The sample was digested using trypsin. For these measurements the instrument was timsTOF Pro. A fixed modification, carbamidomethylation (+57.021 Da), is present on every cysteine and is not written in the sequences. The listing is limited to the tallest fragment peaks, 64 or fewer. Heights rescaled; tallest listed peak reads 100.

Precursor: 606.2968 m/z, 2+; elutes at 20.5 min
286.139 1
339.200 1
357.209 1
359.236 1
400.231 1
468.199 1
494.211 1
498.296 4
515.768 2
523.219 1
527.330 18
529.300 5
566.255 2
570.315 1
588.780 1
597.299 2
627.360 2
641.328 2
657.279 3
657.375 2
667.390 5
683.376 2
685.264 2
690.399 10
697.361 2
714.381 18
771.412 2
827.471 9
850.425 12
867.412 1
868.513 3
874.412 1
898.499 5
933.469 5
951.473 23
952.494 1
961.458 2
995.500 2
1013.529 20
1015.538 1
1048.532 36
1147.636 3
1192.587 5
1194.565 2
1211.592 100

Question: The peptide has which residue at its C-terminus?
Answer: That is arginine (R).

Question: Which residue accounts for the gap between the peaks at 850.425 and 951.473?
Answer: It works out to 101.048, which fits threonine (T) (residue mass 101.048).

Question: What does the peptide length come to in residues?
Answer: 10 amino acid residues.

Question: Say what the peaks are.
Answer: y3 at 359.236, y9-H2O++ at 515.768, y5 at 527.330, parent-H2O++ at 597.299, b5 at 685.264, y6 at 690.399, y7 at 850.425, y8-H2O at 933.469, y8 at 951.473, y9 at 1048.532, parent at 1211.592

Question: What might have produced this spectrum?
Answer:
1. YPTCYPAALR | near certain, 99%
Further peaks fit a co-eluting peptide: VVDALGQPIDGK, charge 2, m/z 606.33; its peaks: b5 at 498.296, y5 at 529.300, b7 at 683.376, y7 at 714.381, y9 at 898.499, y10 at 1013.529